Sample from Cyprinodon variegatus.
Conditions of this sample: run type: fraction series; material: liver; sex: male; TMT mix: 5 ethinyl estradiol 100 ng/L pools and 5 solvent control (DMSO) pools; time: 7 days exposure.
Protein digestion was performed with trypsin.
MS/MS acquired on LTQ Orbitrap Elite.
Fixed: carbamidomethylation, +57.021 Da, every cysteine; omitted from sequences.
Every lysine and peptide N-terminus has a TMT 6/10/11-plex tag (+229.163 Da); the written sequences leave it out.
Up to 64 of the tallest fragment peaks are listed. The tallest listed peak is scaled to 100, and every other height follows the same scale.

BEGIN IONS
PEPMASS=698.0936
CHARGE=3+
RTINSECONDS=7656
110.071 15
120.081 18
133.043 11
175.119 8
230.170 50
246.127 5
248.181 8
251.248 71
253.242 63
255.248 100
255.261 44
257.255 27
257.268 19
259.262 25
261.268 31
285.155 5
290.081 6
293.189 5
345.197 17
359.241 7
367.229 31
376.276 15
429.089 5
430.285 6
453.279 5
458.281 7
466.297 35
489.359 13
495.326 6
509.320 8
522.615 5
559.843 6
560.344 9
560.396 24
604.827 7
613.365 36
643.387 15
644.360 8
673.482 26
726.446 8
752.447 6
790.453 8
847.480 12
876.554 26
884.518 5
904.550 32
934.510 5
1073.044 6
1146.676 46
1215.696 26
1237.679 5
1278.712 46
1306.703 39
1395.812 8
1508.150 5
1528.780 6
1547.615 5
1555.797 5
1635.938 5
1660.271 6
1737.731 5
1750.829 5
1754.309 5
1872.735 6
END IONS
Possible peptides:
1. KESTLECIIAIK (secure, 99%)
Modified residues: only the fixed ones | Molecular formula: C85[13C]12H169N18[15N]3O26S | Mass error: +0.4 ppm | Cleavages seen: 8 of 11 | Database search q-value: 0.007 | Species: Cyprinodon variegatus | Observed mass: 2091.259 Da | Order not fixed by the main ion series: K1-T4
Peak identities: 133.043 Imm-C(cam), 230.170 tag ion, 376.276 y1, 489.359 y2, 509.320 b5++, 560.396 y3, 673.482 y4, 876.554 a4, 904.550 b4, 1146.676 b6, 1278.712 a7, 1306.703 b7
Likely interfering peptide: HVFITGCDSGFGNLLAR (3+, m/z 698.37): 175.119 y1, 359.241 y3, 466.297 b2, 613.365 b3, 643.387 y6, 726.446 b4, 790.453 y7, 847.480 y8, 884.518 b6, 934.510 y9